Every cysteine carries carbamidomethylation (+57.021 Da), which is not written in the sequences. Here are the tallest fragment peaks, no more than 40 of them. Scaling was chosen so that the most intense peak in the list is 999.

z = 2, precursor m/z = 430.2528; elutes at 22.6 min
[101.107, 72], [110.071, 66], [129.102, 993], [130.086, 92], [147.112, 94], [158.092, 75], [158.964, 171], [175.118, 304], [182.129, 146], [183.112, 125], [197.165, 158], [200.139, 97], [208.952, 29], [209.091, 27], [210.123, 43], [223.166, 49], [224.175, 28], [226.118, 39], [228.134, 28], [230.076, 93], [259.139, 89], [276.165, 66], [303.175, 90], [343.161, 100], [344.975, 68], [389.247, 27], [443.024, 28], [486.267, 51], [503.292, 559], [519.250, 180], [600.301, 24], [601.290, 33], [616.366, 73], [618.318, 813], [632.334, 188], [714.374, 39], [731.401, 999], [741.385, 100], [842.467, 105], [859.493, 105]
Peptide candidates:
- KLDNLTR: 99%
Modified residues: none; Elemental formula: C36H66N12O12; Calculated mass: 858.4923 Da; Precursor mass error: -1.5 ppm; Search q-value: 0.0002; Neutral mass: 858.491 Da
Annotation:
[101.107, 72] <a1>, [110.071, 66] <unassigned>, [129.102, 993] <unassigned>, [130.086, 92] <unassigned>, [147.112, 94] <unassigned>, [158.092, 75] <y1-NH3>, [158.964, 171] <unassigned>, [175.118, 304] <y1>, [182.129, 146] <unassigned>, [183.112, 125] <unassigned>, [197.165, 158] <unassigned>, [200.139, 97] <int. NL-CO>, [208.952, 29] <unassigned>, [209.091, 27] <unassigned>, [210.123, 43] <unassigned>, [223.166, 49] <unassigned>, [224.175, 28] <b2-H2O>, [226.118, 39] <unassigned>, [228.134, 28] <int. NL>, [230.076, 93] <int. DN>, [259.139, 89] <y2-NH3>, [276.165, 66] <y2>, [303.175, 90] <unassigned>, [343.161, 100] <int. LDN>, [344.975, 68] <unassigned>, [389.247, 27] <y3>, [443.024, 28] <unassigned>, [486.267, 51] <y4-NH3>, [503.292, 559] <y4>, [519.250, 180] <unassigned>, [600.301, 24] <unassigned>, [601.290, 33] <y5-NH3>, [616.366, 73] <unassigned>, [618.318, 813] <y5>, [632.334, 188] <unassigned>, [714.374, 39] <y6-NH3>, [731.401, 999] <y6>, [741.385, 100] <unassigned>, [842.467, 105] <unassigned>, [859.493, 105] <parent>

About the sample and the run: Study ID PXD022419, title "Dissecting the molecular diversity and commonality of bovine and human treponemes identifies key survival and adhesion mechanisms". Recorded for this sample: material: cell pellet. Cleaved with trypsin. Instrument for these spectra: Q Exactive.